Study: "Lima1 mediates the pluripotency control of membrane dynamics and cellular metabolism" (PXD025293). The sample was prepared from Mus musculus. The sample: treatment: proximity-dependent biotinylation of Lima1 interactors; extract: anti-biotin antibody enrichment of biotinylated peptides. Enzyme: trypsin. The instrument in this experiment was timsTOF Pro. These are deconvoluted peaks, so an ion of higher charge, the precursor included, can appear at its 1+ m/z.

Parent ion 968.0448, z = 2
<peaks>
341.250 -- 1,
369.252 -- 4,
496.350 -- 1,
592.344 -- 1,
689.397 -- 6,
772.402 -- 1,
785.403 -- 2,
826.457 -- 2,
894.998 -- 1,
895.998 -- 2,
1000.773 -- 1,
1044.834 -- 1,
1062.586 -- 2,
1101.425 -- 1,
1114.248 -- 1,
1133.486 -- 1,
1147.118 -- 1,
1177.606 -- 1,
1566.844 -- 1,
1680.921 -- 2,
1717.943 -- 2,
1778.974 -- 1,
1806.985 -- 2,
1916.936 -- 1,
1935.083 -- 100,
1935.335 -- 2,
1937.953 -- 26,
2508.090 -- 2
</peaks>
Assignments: y6 (592.34) | y7 (689.40) | y8 (826.46) | y10 (1062.59) | y11 (1177.61) | y14 (1566.84) | y16 (1778.97) | b4 (369.25) | b16 (1717.94) | b17^2 (895.00) | precursor (1935.08)
Possible identities:
- VGVIILYDHVHPVGAFAK: probable
Molecular formula: C93H143N23O22 | Monoisotopic mass: 1934.0778 Da | Error: -1.4 ppm | Backbone bonds with an ion: 9 of 17 | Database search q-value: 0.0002 | Source protein: CYFIP-related Rac1 interactor B (Cyrib, Q921M7) | Residues: 258-275 | Neutral mass: 1934.075 Da